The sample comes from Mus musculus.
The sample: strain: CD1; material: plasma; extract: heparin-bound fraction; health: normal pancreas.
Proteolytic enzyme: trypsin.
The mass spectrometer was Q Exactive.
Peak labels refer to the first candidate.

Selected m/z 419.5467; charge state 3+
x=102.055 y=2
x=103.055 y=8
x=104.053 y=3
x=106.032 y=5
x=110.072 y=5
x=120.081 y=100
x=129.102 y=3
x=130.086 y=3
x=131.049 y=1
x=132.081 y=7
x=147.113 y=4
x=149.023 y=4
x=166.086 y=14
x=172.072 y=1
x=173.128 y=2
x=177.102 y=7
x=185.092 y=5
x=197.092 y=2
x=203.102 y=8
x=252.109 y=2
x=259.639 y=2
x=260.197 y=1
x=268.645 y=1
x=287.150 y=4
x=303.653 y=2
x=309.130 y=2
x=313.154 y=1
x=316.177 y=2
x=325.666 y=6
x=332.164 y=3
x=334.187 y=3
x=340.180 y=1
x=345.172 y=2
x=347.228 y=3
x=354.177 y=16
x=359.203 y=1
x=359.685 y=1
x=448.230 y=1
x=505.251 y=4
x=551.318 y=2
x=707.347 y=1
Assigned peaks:
147.113 y(1)
260.197 y(2)
347.228 y(3)
551.318 y(5)
129.102 y(1)-H2O
130.086 y(1)-NH3
177.102 a(1)
102.055 immonium E
120.081 immonium F
Rank 1: [+57.0215]-FRTEDGFSLK [very weak] / FRTE[+57.0215]DGFSLK [very weak] / FRTED[+57.0215]GFSLK [very weak]
Too few site-determining ions to place the modification firmly.